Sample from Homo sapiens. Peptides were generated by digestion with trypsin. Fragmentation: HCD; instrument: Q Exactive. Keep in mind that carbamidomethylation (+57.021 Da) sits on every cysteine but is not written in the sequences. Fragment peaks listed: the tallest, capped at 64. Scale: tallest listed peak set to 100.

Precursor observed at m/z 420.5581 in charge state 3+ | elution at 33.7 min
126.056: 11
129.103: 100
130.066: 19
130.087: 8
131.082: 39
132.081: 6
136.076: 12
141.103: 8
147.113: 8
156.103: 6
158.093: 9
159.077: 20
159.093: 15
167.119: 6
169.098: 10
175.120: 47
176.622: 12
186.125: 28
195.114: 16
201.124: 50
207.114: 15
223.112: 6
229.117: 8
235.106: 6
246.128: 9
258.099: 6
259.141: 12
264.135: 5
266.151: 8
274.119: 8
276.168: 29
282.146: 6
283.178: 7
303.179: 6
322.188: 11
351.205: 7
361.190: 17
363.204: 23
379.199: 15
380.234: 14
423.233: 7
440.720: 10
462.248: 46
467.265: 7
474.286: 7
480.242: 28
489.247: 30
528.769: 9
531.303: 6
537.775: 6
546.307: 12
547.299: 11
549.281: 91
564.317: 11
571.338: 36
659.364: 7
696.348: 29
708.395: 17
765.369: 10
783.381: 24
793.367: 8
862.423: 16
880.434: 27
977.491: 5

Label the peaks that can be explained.
  158.093 y1-17
  159.093 imm. W
  167.119 internal-PP-28
  169.098 b2-17
  175.120 y1
  186.125 b2
  195.114 internal-PP
  207.114 internal-SF-28
  223.112 y3-17^2
  235.106 internal-SF
  259.141 y2-17
  264.135 internal-PPS-18
  266.151 b3-17
  274.119 internal-SW
  276.168 y2
  282.146 internal-PPS
  283.178 b3
  363.204 b4-17
  379.199 internal-PPPS
  380.234 b4
  440.720 y7^2
  462.248 y3
  480.242 y8-18^2
  489.247 y8^2
  528.769 y9-18^2
  537.775 y9^2
  546.307 b6-18
  549.281 y4
  564.317 b6
  696.348 y5
  765.369 y6-18
  783.381 y6
  862.423 y7-18
  880.434 y7
  977.491 y8

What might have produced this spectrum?
GKPPPSFSWTR
Chance of being right: 98%
Also possible: none close

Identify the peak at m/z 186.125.
m/z 186.125: b2, the first 2 residues (GK), charge 1+.